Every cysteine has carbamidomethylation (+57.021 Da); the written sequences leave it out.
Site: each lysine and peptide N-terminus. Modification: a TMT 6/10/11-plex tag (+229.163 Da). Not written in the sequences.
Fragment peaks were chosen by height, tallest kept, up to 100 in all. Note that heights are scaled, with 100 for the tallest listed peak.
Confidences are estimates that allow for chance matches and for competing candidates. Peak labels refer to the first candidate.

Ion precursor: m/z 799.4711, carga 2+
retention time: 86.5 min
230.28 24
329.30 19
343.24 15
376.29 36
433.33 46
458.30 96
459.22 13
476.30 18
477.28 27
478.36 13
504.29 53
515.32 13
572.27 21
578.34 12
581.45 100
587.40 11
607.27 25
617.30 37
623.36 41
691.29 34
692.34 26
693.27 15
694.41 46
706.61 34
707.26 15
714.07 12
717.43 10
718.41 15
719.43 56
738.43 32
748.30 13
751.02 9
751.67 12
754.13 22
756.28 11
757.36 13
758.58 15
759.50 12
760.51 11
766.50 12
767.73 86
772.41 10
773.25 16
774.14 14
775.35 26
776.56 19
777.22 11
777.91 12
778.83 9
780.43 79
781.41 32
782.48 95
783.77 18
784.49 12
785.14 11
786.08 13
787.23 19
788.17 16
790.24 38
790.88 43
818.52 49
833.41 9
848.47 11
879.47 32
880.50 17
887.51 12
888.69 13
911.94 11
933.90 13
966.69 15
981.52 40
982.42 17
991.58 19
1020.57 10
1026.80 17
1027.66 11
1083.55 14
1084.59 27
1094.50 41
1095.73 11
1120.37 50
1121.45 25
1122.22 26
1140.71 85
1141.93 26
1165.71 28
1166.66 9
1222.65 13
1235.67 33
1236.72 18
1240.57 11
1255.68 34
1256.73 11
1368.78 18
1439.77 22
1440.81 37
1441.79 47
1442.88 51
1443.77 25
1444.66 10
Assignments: 376.29: y1 | 433.33: y2 | 504.29: y3 | 617.30: y4 | 780.43: y5 | 879.47: y6 | 1083.55: y8 | 1140.71: y9 | 1255.68: y10 | 343.24: b1 | 458.30: b2 | 515.32: b3 | 572.27: b4 | 719.43: b5 | 818.52: b6 | 981.52: b7 | 1094.50: b8 | 1165.71: b9 | 1222.65: b10 | 790.24: p-H2O^2+ | 459.22: b2 isotope | 781.41: y5 isotope | 880.50: y6 isotope | 982.42: b7 isotope | 1166.66: b9 isotope | 1256.73: y10 isotope
First choice: LDGGFVYIAGK
Probability correct: 0.99
Close rivals: n/a
Modifications: only the fixed ones
Elemental formula: C70[13C]8H122N14[15N]2O19
Calculated mass: 1596.9281 Da
Precursor error: -0.3 ppm
Intensity explained: 36%
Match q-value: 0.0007
Species: Homo sapiens
Peptide ends: one end was not made by the enzyme
Residues whose order the peaks leave open: none

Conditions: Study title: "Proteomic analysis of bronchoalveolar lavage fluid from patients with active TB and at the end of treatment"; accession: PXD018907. Sample species: Homo sapiens. Exploratory study of the host proteome in bronchoalveolar lavage fluid supernatant from tuberculosis patients, comparing active pretreatment TB cases with clinically cured patients at the end of standard 6-month therapy (one of whom later relapsed). All ten patient samples were multiplexed in a single TMT 10-plex set and fractionated into 10 fractions before LC-MS. The protease used was trypsin. Acquired on Orbitrap Fusion Lumos with CID. Fragment masses are of low resolution, good to about 0.5 m/z.